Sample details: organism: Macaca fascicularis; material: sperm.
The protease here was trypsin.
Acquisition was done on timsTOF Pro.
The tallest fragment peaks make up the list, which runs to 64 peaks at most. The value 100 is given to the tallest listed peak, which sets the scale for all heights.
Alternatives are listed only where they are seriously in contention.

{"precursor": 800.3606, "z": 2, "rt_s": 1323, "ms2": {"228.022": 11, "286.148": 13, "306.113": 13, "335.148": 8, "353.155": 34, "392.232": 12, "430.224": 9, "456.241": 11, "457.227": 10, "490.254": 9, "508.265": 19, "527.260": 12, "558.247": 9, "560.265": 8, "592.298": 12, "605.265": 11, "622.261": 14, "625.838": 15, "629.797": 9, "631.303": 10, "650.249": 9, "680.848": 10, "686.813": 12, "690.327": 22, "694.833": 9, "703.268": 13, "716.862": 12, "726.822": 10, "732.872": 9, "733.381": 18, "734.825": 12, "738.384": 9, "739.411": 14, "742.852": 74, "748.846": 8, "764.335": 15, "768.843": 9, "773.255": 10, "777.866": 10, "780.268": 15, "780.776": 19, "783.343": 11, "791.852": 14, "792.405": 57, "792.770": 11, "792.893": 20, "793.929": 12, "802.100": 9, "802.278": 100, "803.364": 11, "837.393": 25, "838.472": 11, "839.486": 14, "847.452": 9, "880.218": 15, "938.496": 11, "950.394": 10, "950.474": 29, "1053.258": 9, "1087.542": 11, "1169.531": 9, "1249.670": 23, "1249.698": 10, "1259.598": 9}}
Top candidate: DPENGHLFNC[Carbamidomethyl]IQR, tentative; or DPENGHIFNC[Carbamidomethyl]IQR, tentative
I/L variants: identical fragment masses.
Matched peaks, taking the likeliest candidate: y12 2+ = 742.85; y7 = 950.47; y6 = 837.39; y5 = 690.33; p-NH3 2+ = 791.85; y2-NH3 = 286.15; y8 = 1087.54; y10 2+ = 629.80; b6 = 650.25